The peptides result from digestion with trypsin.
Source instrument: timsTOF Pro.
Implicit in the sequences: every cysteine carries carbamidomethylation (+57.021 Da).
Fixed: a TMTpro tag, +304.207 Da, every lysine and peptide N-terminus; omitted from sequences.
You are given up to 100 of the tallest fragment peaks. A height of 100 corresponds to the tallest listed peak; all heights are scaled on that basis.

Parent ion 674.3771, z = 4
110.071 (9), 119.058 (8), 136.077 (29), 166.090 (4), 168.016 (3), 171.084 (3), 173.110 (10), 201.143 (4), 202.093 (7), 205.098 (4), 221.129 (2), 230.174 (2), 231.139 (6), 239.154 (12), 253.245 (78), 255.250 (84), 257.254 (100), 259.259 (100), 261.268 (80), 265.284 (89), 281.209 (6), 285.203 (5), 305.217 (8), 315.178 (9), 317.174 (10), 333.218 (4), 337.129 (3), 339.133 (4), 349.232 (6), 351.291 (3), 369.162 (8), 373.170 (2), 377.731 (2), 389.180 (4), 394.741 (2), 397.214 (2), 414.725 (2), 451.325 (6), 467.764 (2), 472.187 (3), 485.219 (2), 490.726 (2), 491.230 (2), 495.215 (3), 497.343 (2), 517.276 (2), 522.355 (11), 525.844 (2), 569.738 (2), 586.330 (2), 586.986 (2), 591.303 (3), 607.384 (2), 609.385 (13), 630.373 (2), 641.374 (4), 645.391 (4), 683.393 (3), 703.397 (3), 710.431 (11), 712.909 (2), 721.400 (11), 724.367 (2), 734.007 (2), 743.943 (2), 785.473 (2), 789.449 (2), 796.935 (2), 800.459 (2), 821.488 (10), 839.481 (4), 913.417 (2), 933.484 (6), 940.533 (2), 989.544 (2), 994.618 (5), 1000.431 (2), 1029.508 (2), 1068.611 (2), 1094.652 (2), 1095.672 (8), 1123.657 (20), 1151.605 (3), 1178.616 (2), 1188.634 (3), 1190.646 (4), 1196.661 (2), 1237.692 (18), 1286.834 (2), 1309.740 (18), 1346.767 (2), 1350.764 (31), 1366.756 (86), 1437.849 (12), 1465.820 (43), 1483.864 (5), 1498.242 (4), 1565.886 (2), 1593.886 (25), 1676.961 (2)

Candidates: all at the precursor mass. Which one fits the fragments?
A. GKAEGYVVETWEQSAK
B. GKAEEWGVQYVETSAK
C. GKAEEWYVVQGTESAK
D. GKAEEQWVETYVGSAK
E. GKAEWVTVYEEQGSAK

B

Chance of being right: 0.99
What each peak is:
- y(1), 451.33
- y(2), 522.36
- y(3), 609.39
- y(4), 710.43
- y(5), 839.48
- b(4), 994.62
- b(5), 1123.66
- b(6), 1309.74
- b(7), 1366.76
- b(8), 1465.82
- b(9), 1593.89
- a(9), 1565.89
- imm Y, 136.08